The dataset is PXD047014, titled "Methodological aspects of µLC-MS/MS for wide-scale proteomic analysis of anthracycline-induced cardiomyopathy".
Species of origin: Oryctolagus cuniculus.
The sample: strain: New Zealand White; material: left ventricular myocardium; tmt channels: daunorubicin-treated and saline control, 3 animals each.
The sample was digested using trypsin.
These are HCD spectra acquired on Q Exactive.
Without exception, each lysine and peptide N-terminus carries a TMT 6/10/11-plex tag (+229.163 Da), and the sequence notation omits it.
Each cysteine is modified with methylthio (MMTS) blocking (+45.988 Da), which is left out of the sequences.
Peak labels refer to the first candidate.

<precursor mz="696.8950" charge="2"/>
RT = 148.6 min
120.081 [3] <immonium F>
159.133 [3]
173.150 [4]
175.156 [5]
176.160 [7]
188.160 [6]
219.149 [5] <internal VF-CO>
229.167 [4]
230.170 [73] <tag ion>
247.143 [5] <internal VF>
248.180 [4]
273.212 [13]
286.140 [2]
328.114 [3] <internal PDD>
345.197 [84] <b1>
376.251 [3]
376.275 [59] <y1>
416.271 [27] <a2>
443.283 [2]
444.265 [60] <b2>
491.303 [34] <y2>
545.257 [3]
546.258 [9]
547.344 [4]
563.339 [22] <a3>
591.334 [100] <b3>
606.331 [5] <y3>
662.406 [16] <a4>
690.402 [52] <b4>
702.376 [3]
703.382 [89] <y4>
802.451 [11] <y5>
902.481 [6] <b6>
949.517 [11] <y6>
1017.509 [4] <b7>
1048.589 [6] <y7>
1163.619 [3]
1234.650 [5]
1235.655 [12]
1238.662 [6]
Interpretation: DVFVPDDK - 99%
PTMs: only the fixed ones
Theoretical neutral mass: 1391.7702 Da
Precursor error: +3.7 ppm
Bonds covered: 7 of 7
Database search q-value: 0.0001
Precursor neutral mass: 1391.775 Da
Order not shown by the fragments: none